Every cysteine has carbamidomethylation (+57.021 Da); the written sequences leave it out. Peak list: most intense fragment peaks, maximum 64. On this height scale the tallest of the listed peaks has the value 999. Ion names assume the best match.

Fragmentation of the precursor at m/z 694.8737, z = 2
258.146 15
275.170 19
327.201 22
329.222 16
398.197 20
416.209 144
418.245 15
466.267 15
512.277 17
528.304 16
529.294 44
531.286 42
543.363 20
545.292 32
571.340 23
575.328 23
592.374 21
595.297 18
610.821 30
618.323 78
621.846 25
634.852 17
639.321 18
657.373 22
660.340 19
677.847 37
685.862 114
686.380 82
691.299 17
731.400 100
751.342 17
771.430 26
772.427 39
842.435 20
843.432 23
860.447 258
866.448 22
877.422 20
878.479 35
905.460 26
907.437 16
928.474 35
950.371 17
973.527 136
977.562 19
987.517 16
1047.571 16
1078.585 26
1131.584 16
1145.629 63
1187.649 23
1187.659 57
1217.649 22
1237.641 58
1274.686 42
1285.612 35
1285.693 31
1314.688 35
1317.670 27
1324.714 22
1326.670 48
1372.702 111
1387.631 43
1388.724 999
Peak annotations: 531.29 [y4]; 618.32 [y5 +S]; 731.40 [y6 +I]; 860.45 [y7 +E]; 973.53 [y8 +I]; 1187.66 [y9 +K(hib)]; 1274.69 [y10 +S]; 416.21 [b3 +NSK(hib)]; 529.29 [b4 +I]; 771.43 [b6 +EI]; 842.44 [y7-H2O]; 398.20 [b3-H2O]; 512.28 [b4-NH3]; 685.86 [parent-H2O++]; 1388.72 [parent]
Hits:
- NSK(hib)IEISELNR - 0.90
Elemental formula: C58H101N17O22
Precursor error: +1.5 ppm
Share of listed intensity explained: 60%
Cleavages seen: 7 of 10
Species: Homo sapiens
Measured neutral mass: 1387.733 Da

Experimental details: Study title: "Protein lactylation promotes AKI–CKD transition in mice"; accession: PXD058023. organism=Mus musculus. The sample: material: kidney. The digest was prepared with trypsin. Measured on timsTOF Pro. Where isotope peaks gave a fragment's charge, it was converted to its singly charged m/z.